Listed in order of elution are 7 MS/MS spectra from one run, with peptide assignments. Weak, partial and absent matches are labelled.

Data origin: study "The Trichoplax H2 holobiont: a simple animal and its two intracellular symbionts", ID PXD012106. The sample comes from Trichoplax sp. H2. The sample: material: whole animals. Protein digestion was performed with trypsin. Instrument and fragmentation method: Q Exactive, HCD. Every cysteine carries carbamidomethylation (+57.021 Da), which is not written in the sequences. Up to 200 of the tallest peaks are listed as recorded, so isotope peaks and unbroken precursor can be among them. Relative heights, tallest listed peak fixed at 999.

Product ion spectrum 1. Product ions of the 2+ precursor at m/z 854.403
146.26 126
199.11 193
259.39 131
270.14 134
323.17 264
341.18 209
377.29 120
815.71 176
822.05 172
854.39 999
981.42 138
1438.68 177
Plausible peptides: {"TPAATSNTTASSQEVDK": "low"}
Marked peaks: y_14+ at 1438.68, b_2+ at 199.11, b_3+ at 270.14, b_4+ at 341.18, b_4-H2O+ at 323.17

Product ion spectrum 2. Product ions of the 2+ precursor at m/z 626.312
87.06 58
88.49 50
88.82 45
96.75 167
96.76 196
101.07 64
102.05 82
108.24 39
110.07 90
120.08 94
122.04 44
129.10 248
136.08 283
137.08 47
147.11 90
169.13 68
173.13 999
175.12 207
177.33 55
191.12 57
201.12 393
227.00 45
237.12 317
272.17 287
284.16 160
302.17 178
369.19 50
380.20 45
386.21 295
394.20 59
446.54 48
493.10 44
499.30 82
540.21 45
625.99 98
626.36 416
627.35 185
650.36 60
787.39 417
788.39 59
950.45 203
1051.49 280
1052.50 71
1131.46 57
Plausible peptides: {"SLTYCQINPR": "very high"}
Matched intensity: 60%; Cleavages seen: 7 of 9; Residues the ladder does not order: S1-L2, C5-Q6
Marked peaks: y_1+ at 175.12, y_2+ at 272.17, y_3+ at 386.21, y_4+ at 499.30, y_6+ at 787.39, y_6++ at 394.20, y_7+ at 950.45, y_8+ at 1051.49, b_2+ at 201.12, b_3+ at 302.17, y_3-NH3+ at 369.19, b_3-H2O+ at 284.16, a_2+ at 173.13, Imm-N at 87.06, Imm-Q at 101.07, Imm-Y at 136.08, Imm-Y isotope at 137.08, y_6+ isotope at 788.39

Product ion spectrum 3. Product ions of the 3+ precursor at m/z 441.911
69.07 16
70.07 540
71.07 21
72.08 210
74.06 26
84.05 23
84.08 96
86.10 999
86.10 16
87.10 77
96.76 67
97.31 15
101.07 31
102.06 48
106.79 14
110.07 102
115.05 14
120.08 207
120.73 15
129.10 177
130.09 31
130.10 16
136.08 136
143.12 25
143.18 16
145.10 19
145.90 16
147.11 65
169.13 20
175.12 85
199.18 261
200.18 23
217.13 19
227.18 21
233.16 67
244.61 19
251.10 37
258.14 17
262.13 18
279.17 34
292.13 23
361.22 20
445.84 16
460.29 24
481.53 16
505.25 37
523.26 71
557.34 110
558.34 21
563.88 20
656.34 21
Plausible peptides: {"HIQGSPFPVSVR": "high"}
Matched intensity: 65%; Cleavages seen: 5 of 11; Residues the ladder does not order: H1-S5, P6-F7, S10-V11
Marked peaks: y_1+ at 175.12, y_3+ at 361.22, y_4+ at 460.29, y_5+ at 557.34, y_5++ at 279.17, b_5+ at 523.26, b_5++ at 262.13, b_5-H2O+ at 505.25, Imm-P at 70.07, Imm-V at 72.08, Imm-Q-NH3 at 84.05, Imm-L/I at 86.10, Imm-Q at 101.07, Imm-H at 110.07, Imm-F at 120.08, Imm-P isotope at 71.07, Imm-L/I isotope at 87.10, y_5+ isotope at 558.34

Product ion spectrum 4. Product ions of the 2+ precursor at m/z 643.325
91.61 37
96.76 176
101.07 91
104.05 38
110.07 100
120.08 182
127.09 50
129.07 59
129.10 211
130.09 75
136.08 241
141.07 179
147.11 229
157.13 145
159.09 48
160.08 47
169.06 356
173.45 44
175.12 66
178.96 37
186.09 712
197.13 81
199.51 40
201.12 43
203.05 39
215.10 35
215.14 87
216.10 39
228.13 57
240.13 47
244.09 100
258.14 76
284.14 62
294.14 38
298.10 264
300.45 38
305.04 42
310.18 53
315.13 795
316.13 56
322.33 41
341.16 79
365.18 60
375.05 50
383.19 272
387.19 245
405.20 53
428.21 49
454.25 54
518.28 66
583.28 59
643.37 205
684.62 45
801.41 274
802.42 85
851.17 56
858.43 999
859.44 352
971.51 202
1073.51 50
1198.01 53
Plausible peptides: {"ANEIGPWIEEK": "very high"}
Matched intensity: 65%; Cleavages seen: 7 of 10; Residues the ladder does not order: A1-N2, P6-W7
Marked peaks: y_1+ at 147.11, y_3+ at 405.20, y_4+ at 518.28, y_6+ at 801.41, y_7+ at 858.43, y_8+ at 971.51, b_2+ at 186.09, b_3+ at 315.13, b_4+ at 428.21, y_1-H2O+ at 129.10, y_1-NH3+ at 130.09, y_2-H2O+ at 258.14, y_3-H2O+ at 387.19, b_2-NH3+ at 169.06, b_3-NH3+ at 298.10, int. NE-CO at 216.10, int. NE at 244.09, int. PW at 284.14, int. GPW at 341.16, int. IGPW at 454.25, Imm-W at 159.09, b_3+ isotope at 316.13, y_6+ isotope at 802.42, y_7+ isotope at 859.44

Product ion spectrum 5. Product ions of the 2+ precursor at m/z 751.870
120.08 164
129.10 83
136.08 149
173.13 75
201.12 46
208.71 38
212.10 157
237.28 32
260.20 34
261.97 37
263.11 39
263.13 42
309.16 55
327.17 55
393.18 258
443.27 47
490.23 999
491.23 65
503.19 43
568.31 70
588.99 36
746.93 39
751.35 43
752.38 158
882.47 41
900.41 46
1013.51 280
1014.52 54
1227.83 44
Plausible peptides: {"KADMPPPYIPPNY": "low"}
Marked peaks: y_3+ at 393.18, y_4+ at 490.23, b_9+ at 1013.51, int. PN at 212.10, int. PPN at 309.16, int. PPPYI at 568.31, Imm-Y at 136.08, y_4+ isotope at 491.23, b_9+ isotope at 1014.52

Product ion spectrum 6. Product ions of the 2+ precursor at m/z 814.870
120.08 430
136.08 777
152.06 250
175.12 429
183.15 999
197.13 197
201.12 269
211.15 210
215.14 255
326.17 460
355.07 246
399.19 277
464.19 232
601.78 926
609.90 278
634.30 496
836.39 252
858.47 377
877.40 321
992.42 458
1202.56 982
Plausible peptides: {"[Gln->pyro-Glu]-QSDIPIDGWAVECR": "high"}
Matched intensity: 60%; Cleavages seen: 6 of 13; Residues the ladder does not order: Q1-I4, P5-I6, G8-W9, A10-V11, E12-C13
Marked peaks: y_1+ at 175.12, y_3+ at 464.19, y_5+ at 634.30, y_7+ at 877.40, y_8+ at 992.42, y_10+ at 1202.56, y_10++ at 601.78, int. IP-CO at 183.15, int. IP at 211.15, int. DIP at 326.17

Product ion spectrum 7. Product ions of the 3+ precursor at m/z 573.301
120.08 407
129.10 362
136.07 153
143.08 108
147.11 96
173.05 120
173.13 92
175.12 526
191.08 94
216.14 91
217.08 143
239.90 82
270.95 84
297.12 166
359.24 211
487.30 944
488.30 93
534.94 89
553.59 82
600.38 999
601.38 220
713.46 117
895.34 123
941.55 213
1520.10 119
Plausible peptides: {"GDSMTATLNNLIQALR": "high"}
Matched intensity: 60%; Cleavages seen: 7 of 15; Residues the ladder does not order: G1-D2, S3-L8, A14-L15
Marked peaks: y_1+ at 175.12, y_3+ at 359.24, y_4+ at 487.30, y_5+ at 600.38, y_6+ at 713.46, y_8+ at 941.55, b_2+ at 173.05, y_4+ isotope at 488.30, y_5+ isotope at 601.38